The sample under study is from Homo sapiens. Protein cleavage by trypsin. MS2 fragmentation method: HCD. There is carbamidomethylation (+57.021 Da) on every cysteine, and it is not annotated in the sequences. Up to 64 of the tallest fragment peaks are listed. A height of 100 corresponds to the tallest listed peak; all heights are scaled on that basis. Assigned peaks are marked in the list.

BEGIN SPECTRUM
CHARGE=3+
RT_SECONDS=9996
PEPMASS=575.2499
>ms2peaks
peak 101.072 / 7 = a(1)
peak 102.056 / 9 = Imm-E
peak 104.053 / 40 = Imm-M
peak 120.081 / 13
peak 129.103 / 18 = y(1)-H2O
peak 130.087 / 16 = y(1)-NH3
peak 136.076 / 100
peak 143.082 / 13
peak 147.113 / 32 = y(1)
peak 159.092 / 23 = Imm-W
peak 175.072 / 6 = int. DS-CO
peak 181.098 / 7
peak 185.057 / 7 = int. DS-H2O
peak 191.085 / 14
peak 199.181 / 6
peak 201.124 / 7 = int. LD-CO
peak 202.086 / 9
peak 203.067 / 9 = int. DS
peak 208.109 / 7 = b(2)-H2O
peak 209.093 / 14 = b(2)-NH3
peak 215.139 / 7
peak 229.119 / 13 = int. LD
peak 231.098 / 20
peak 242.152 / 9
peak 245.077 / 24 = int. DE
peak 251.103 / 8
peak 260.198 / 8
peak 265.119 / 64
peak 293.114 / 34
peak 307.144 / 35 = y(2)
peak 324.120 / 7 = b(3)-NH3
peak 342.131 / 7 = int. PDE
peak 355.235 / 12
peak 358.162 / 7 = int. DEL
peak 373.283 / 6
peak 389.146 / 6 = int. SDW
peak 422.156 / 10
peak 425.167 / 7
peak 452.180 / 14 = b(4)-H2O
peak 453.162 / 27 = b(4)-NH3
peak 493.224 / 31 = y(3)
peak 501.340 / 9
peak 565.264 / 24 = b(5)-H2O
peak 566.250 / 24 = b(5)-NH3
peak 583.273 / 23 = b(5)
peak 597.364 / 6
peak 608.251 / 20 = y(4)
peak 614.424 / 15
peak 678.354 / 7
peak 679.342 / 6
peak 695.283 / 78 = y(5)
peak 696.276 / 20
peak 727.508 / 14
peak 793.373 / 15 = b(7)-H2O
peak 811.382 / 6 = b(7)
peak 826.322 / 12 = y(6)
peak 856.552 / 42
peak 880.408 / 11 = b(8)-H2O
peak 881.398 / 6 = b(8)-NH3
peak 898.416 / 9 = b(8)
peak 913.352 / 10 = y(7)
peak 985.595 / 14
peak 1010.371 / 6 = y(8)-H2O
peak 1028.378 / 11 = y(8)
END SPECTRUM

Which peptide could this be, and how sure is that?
{"QPDELLDSMSDWCK": "confident"}

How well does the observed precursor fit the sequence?
Against the calculated m/z of 575.2483, the error is +2.9 ppm.